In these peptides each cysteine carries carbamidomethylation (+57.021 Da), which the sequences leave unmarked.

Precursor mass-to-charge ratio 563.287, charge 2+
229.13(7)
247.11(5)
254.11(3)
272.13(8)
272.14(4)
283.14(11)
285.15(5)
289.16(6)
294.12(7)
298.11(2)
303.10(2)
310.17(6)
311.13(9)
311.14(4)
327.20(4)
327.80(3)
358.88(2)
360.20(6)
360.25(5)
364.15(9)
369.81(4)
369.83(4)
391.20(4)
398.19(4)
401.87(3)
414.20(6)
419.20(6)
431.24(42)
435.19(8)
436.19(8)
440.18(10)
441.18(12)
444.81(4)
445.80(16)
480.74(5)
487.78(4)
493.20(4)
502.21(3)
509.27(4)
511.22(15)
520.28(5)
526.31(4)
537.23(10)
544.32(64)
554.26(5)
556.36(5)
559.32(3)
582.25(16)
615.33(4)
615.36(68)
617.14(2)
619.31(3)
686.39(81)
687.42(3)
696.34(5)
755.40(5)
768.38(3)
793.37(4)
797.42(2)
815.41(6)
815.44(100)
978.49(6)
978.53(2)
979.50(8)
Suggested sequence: FYEAAIAAGGR
Conf.: 99%
Molecular formula: C51H76N14O15
Calculated mass: 1124.5615 Da
Precursor neutral mass: 1124.559 Da
Peak assignments:
229.13(7) (n/a)
247.11(5) (n/a)
254.11(3) (n/a)
272.13(8) (n/a)
272.14(4) (y3-NH3)
283.14(11) (a2)
285.15(5) (n/a)
289.16(6) (y3)
294.12(7) (n/a)
298.11(2) (n/a)
303.10(2) (n/a)
310.17(6) (n/a)
311.13(9) (n/a)
311.14(4) (b2)
327.20(4) (n/a)
327.80(3) (n/a)
358.88(2) (n/a)
360.20(6) (y4)
360.25(5) (n/a)
364.15(9) (n/a)
369.81(4) (n/a)
369.83(4) (n/a)
391.20(4) (n/a)
398.19(4) (n/a)
401.87(3) (n/a)
414.20(6) (y5-NH3)
419.20(6) (n/a)
431.24(42) (y5)
435.19(8) (internal YEAA)
436.19(8) (n/a)
440.18(10) (b3)
441.18(12) (n/a)
444.81(4) (n/a)
445.80(16) (n/a)
480.74(5) (n/a)
487.78(4) (n/a)
493.20(4) (b4-H2O)
502.21(3) (n/a)
509.27(4) (n/a)
511.22(15) (b4)
520.28(5) (n/a)
526.31(4) (n/a)
537.23(10) (n/a)
544.32(64) (y6)
554.26(5) (a5)
556.36(5) (n/a)
559.32(3) (n/a)
582.25(16) (b5)
615.33(4) (n/a)
615.36(68) (y7)
617.14(2) (n/a)
619.31(3) (n/a)
686.39(81) (y8)
687.42(3) (n/a)
696.34(5) (n/a)
755.40(5) (n/a)
768.38(3) (n/a)
793.37(4) (n/a)
797.42(2) (y9-H2O)
815.41(6) (n/a)
815.44(100) (y9)
978.49(6) (y10)
978.53(2) (n/a)
979.50(8) (n/a)

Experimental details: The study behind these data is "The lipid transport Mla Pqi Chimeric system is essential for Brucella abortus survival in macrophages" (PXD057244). Sample species: Brucella abortus. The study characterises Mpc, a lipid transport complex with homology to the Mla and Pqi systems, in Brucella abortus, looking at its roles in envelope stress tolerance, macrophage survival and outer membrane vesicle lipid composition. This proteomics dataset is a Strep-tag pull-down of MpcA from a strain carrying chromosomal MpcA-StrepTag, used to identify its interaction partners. The sample: material: cell lysate; extract: Strep-tag affinity pull-down of MpcA (MagStrep XT beads). Digestion was done with trypsin. The instrument in this experiment was timsTOF Pro.